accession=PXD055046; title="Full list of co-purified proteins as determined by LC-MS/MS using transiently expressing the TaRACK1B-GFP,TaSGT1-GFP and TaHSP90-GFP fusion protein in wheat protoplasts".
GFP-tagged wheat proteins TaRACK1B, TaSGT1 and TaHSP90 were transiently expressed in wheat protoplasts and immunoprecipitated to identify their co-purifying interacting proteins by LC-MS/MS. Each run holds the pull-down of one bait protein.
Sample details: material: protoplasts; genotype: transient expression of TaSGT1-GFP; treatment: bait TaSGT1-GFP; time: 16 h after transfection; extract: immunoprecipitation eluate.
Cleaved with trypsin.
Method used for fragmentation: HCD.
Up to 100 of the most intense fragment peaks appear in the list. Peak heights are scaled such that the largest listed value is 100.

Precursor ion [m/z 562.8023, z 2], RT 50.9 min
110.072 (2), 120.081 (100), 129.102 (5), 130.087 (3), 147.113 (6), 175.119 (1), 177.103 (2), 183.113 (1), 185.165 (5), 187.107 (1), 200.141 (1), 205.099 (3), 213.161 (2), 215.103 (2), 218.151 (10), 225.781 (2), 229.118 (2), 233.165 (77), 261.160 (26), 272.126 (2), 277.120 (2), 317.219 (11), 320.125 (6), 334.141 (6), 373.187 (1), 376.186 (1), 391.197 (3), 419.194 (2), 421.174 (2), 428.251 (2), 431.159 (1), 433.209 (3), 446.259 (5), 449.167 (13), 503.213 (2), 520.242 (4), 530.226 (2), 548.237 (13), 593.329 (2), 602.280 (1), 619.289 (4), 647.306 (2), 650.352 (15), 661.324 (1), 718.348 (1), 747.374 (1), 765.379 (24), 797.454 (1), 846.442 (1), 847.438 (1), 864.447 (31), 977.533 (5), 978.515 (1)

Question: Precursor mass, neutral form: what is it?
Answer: 1123.590 Da, i.e. (m/z − 1.00728) × 2.

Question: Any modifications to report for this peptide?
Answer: Modifications to report: none.

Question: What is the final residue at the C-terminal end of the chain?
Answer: Residue: lysine (K).

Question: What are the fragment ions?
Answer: 120.081 -> immonium F | 129.102 -> y1-H2O | 130.087 -> y1-NH3 | 147.113 -> y1 | 177.103 -> internal GF-CO | 185.165 -> internal LV-CO | 187.107 -> internal VD-CO | 200.141 -> y2-H2O | 205.099 -> internal GF | 213.161 -> internal LV | 215.103 -> internal VD | 218.151 -> y2 | 229.118 -> internal EV | 233.165 -> a2 | 261.160 -> b2 | 272.126 -> internal VDG | 277.120 -> internal FE | 317.219 -> y3 | 320.125 -> internal DGF | 334.141 -> internal GFE | 376.186 -> internal FEV | 419.194 -> internal VDGF | 428.251 -> y4-H2O | 433.209 -> internal GFEV | 446.259 -> y4 | 449.167 -> internal DGFE | 593.329 -> y5 | 650.352 -> y6 | 747.374 -> y7-H2O | 765.379 -> y7 | 846.442 -> y8-H2O | 847.438 -> y8-H2O iso1 | 864.447 -> y8 | 977.533 -> y9

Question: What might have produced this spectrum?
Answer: FLVDGFEVAK (confidence 99%)

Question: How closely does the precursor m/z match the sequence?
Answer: Calc. m/z 562.8030, error -1.2 ppm.

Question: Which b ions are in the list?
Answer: b2.